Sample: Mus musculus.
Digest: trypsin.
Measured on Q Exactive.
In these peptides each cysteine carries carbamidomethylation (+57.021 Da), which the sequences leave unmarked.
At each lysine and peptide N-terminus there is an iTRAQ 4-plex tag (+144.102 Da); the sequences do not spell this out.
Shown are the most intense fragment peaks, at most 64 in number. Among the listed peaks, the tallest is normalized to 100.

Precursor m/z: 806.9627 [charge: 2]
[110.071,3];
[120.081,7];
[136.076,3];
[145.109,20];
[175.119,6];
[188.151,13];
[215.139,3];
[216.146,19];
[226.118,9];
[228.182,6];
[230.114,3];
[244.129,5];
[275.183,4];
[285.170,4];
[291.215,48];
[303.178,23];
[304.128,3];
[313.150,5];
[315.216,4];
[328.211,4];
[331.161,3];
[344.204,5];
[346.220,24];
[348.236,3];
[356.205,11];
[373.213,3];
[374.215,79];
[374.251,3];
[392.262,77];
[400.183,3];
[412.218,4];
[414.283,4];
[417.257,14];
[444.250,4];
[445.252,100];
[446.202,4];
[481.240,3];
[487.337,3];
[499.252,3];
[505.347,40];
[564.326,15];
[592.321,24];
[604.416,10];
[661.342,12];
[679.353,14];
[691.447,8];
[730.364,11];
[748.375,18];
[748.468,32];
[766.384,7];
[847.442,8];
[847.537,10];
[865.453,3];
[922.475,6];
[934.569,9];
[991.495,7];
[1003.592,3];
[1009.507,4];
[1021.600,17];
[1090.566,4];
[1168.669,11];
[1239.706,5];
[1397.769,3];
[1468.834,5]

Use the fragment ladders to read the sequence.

A neutral mass of 1611.911 Da follows from the precursor at m/z 806.9627 with charge 2+.

We read the y series from the C-terminus, starting from water plus a proton (19.018):
y1 291.215: +272.197 = K(+144.10)
y2 392.262: +101.047 = T
y3 505.347: +113.085 = L/I
y4 604.416: +99.069 = V
y5 691.447: +87.031 = S
y6 748.468: +57.021 = G
y7 847.537: +99.069 = V
y8 934.569: +87.032 = S
y9 1021.600: +87.031 = S
y10 1168.669: +147.069 = F
y11 1239.706: +71.037 = A
y13 1397.769: +158.063 = a gap, perhaps A + S, or G + T
Difference between MH+ and the last y ion: 215.15 = A with the terminal +144.10

From the N-terminus, the b series, with one proton (1.007) as its origin:
b1 216.146: +215.139 = A with the terminal +144.10
b2 303.178: +87.032 = S
b3 374.215: +71.037 = A
b4 445.252: +71.037 = A
b5 592.321: +147.069 = F
b6 679.353: +87.032 = S
b7 766.384: +87.031 = S
b8 865.453: +99.069 = V
b9 922.475: +57.022 = G
b10 1009.507: +87.032 = S

Spectrum assigned to ASAAFSSVGSVITK (calc. 1611.908 Da). Note that the steps do not separate L from I.

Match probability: 99%
Matched peaks: 120.081 = imm(F), 145.109 = whole tag, 188.151 = a1, 215.139 = int IT, 216.146 = b1, 226.118 = int SVG-18, 230.114 = int SAA, 244.129 = int SVG, 275.183 = a2, 285.170 = b2-18, 291.215 = y1, 303.178 = b2, 331.161 = int SSVG, 346.220 = a3, 356.205 = b3-18, 374.215 = b3, 374.251 = y2-18, 392.262 = y2, 417.257 = a4, 445.252 = b4, 487.337 = y3-18, 505.347 = y3, 564.326 = a5, 592.321 = b5, 604.416 = y4, 661.342 = b6-18, 679.353 = b6, 691.447 = y5, 748.375 = b7-18, 748.468 = y6, 766.384 = b7, 847.442 = b8-18, 847.537 = y7, 865.453 = b8, 922.475 = b9, 934.569 = y8, 991.495 = b10-18, 1003.592 = y9-18, 1009.507 = b10, 1021.600 = y9, 1090.566 = b11-18, 1168.669 = y10, 1239.706 = y11, 1397.769 = y13